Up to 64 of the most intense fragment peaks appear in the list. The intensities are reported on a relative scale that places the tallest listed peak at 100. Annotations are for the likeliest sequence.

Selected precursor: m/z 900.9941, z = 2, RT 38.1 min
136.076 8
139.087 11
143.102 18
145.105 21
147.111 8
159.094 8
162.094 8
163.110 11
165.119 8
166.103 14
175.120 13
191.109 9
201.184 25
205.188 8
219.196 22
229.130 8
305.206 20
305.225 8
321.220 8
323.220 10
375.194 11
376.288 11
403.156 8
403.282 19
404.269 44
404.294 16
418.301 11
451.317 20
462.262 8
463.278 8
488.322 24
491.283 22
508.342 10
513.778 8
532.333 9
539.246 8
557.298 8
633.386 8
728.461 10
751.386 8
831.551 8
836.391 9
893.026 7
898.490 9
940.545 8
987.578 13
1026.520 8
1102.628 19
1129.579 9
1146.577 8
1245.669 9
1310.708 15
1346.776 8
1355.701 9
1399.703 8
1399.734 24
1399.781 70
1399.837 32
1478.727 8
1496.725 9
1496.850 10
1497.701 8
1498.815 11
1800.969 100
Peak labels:
451.317	y1+ +K[+304.2054]
508.342	y2+ +G
1310.708	y8+
491.283	b2+ +[+304.2054]-GE
751.386	b4+ +PY
1146.577	b7+ +FFT
463.278	a2+
1800.969	p+
136.076	imm Y
Best match: [+304.2054]-GEPYFFTFGK[+304.2054]
Certainty: strong, 90%
Chemical formula: C74[13C]14H125N17[15N]2O21
Error: +1.6 ppm
Explained intensity: 21%
Bond coverage: 5 of 9

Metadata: This one is from Arachis hypogaea. Conditions of this sample: run type: fraction series; material: shell; extract: high-pH reversed-phase peptide fraction; itraq channels: mixed treatment conditions. Protein digestion was performed with trypsin. Mass spectrometer: TripleTOF 5600.